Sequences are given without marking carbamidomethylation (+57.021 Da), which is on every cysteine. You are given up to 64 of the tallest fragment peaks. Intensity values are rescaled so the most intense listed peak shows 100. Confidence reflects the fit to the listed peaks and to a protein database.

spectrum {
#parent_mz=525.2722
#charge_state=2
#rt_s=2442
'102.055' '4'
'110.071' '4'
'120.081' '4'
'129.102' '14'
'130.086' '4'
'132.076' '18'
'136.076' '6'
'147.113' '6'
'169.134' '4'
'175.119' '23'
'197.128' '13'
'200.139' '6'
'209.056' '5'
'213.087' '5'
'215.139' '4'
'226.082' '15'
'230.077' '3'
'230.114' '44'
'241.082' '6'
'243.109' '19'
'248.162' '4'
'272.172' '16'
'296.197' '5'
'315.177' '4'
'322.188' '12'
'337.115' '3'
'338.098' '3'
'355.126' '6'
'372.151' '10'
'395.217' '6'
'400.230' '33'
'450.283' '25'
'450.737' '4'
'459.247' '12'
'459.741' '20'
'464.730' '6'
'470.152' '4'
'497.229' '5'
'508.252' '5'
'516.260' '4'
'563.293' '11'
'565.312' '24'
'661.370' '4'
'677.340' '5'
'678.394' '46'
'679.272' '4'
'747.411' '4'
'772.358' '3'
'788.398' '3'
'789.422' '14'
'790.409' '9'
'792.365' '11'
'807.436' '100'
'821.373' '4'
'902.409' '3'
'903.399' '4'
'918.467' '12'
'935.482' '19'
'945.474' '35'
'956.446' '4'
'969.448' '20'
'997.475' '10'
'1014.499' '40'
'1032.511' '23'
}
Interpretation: NQELDKFR
Estimated confidence: very strong, 99%
Not ruled out: none in contention
Mods: none
Elemental formula: C45H72N14O15
Theoretical neutral mass: 1048.5302 Da
Precursor error: -0.3 ppm
Share of listed intensity explained: 45%
Protein: Uncharacterized protein (g.23177, A0A1B6F2U8)
Protein positions: 271-278
Order not fixed by the main ion series: N1-Q2
Fragment assignments:
y1: 175.119
y2: 322.188
y3: 450.283
y4: 565.312
y5: 678.394
y6: 807.436
b2: 243.109
b3: 372.151
y5-NH3: 661.370
y6-H2O: 789.422
y6-NH3: 790.409
y6-H2O²⁺: 395.217
y7-NH3: 918.467
y7-H2O²⁺: 459.247
y7-NH3²⁺: 459.741
b2-NH3: 226.082
b3-NH3: 355.126
imm. E: 102.055
imm. F: 120.081
Another precursor seems to contribute: EEDNYPQR, 2+, precursor 525.73. Ions: y3 400.230, y4 563.293, y5 677.340, y6 792.365

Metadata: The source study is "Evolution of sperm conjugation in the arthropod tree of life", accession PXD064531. Proteins were subjected to digestion with trypsin. The peptides were measured on Orbitrap Fusion Lumos.